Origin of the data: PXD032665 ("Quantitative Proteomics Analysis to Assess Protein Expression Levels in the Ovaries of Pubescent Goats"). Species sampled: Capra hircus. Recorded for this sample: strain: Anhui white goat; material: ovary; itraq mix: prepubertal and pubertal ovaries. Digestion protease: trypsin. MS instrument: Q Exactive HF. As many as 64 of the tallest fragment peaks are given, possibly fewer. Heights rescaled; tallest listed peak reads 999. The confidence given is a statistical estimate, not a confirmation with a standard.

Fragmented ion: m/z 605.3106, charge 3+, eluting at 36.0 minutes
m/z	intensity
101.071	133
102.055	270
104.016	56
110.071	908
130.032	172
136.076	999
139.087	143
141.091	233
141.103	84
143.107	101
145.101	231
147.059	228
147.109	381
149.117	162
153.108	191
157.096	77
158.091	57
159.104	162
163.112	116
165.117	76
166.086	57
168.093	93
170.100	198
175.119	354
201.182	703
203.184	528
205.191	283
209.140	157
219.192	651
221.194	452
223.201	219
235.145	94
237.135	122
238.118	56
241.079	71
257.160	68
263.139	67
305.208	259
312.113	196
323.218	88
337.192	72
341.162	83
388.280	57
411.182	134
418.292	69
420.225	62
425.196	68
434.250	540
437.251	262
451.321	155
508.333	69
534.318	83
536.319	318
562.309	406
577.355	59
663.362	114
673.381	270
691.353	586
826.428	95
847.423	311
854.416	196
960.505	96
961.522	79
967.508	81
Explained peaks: y1 = 175.119, y3 = 437.251, y4 = 536.319, y5 = 673.381, y5²⁺ = 337.192, y6 = 847.423, y7 = 960.505, b1 = 434.250, b2 = 562.309, b3 = 691.353, b4 = 854.416, b5 = 967.508, y1-NH3 = 158.091, y2-NH3 = 257.160, y3-NH3 = 420.225, a2 = 534.318, a3 = 663.362, a4 = 826.428, internal-HV-CO = 209.140, internal-VY-CO = 235.145, internal-HV = 237.135, internal-VY = 263.139, internal-C(pam)H = 312.113, internal-C(pam)HV = 411.182, internal-LC(pam)H = 425.196, Imm-Q = 101.071, Imm-E = 102.055, Imm-H = 110.071, Imm-Y = 136.076
Peptide: (itraq8)-EQEYLC(pam)HVYVR - 90%
Elemental formula: C74[13C]7H124N21[15N]O23S
Monoisotopic mass: 1812.9136 Da
Precursor mass error: -2.0 ppm
Intensity explained: 52%
Cleavages seen: 9 of 10
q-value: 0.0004
Source protein: Synaptobrevin homolog YKT6 (YKT6, A0A8C2NAQ9)
Taxon: Capra hircus
Order not fixed by the main ion series: Y9-V10